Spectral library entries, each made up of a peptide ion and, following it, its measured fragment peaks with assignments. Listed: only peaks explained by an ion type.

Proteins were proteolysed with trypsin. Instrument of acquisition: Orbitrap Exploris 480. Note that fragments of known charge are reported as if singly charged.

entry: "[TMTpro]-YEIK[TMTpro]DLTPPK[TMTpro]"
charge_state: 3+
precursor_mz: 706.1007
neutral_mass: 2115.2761
data:
- [305.21, 0.12, "tag ion"]
- [451.32, 0.26, "y1"]
- [468.28, 0.06, "b1"]
- [548.37, 0.28, "y2"]
- [597.32, 0.18, "b2"]
- [645.42, 1.00, "y3"]
- [710.41, 0.05, "b3"]
- [727.43, 0.15, "b7-H2O++"]
- [746.47, 0.18, "y4"]
- [1257.73, 0.57, "b5"]
- [1370.81, 0.17, "b6"]
- [1471.86, 0.32, "b7"]
Conf.: near certain, 99%

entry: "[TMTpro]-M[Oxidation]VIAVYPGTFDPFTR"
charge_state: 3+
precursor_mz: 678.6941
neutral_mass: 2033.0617
data:
- [120.08, 0.27, "imm F"]
- [136.08, 1.00, "imm Y"]
- [175.12, 0.04, "y1"]
- [305.21, 0.12, "tag ion"]
- [452.25, 0.05, "b1"]
- [520.29, 0.33, "y4"]
- [551.32, 0.12, "b2"]
- [636.40, 0.07, "a3"]
- [664.40, 0.09, "b3"]
- [671.44, 0.04, "b4-CH4SO"]
- [735.44, 0.16, "b4"]
- [834.51, 0.07, "b5"]
- [1037.50, 0.15, "y9"]
Conf.: near certain, 99%

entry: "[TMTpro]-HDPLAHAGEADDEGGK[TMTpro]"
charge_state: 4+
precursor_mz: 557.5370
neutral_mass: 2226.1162
data:
- [110.07, 0.66, "imm H"]
- [221.64, 0.35, "b1++"]
- [226.16, 0.33, "y1++"]
- [254.67, 0.29, "y2++"]
- [258.11, 0.13, "int AGE"]
- [279.15, 0.43, "b2++"]
- [305.21, 0.38, "tag ion"]
- [327.68, 0.10, "b3++"]
- [419.74, 0.16, "b5++"]
- [442.27, 0.18, "b1"]
- [451.32, 0.59, "y1"]
- [488.27, 0.28, "b6++"]
- [508.34, 0.42, "y2"]
- [523.79, 0.31, "b7++"]
- [565.36, 1.00, "y3"]
- [767.44, 0.11, "b4"]
- [838.48, 0.31, "b5"]
- [1533.72, 0.39, "b12"]
Conf.: near certain, 99%